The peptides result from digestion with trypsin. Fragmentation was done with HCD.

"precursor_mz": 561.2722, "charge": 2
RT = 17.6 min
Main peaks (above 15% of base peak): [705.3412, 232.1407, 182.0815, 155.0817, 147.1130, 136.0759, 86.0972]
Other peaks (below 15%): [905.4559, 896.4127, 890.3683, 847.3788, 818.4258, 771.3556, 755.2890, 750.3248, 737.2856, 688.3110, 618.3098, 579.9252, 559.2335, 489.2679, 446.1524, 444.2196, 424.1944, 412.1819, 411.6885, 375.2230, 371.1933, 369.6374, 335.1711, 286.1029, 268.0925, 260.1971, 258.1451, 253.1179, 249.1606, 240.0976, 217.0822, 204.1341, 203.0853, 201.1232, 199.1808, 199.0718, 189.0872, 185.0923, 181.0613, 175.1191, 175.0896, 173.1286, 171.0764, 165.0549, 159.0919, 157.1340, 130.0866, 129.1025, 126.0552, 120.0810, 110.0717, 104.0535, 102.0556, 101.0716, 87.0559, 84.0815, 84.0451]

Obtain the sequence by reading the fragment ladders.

For the precursor at m/z 561.2722 in charge state 2+, the neutral mass is 1120.530 Da.

y ladder from the C-terminus, baseline water + proton = 19.018:
y1 147.1130: +128.0952 = K
y2 260.1971: +113.0841 = L/I
y3 375.2230: +115.0259 = D
y4 489.2679: +114.0449 = N
y5 618.3098: +129.0419 = E
y6 705.3412: +87.0314 = S
y7 818.4258: +113.0846 = L/I
y8 905.4559: +87.0301 = S
Gap from the last y ion to MH+: 216.08 = a gap that could be D + T, or E + S

Result: {216.08}SLSENDLK, incomplete where a mass is shown. Any L could be I.

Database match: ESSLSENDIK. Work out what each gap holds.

216.08: ES, 216.075 by calculation
Calculated mass 1120.525 Da; observed 1120.530 Da.

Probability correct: 0.99
Peak assignments:
ion	m/z
imm E-H2O	84.0451
imm K-NH3	84.0815
imm L/I	86.0972
imm N	87.0559
a1	102.0556
y1-H2O	129.1025
y1-NH3	130.0866
y1	147.1130
internal SL-CO	173.1286
a2	189.0872
b2-H2O	199.0718
internal SL	201.1232
b2	217.0822
y2	260.1971
b3-H2O	286.1029
y3	375.2230
internal SEND	446.1524
y4	489.2679
y5	618.3098
y6-NH3	688.3110
y6	705.3412
y7	818.4258
y8	905.4559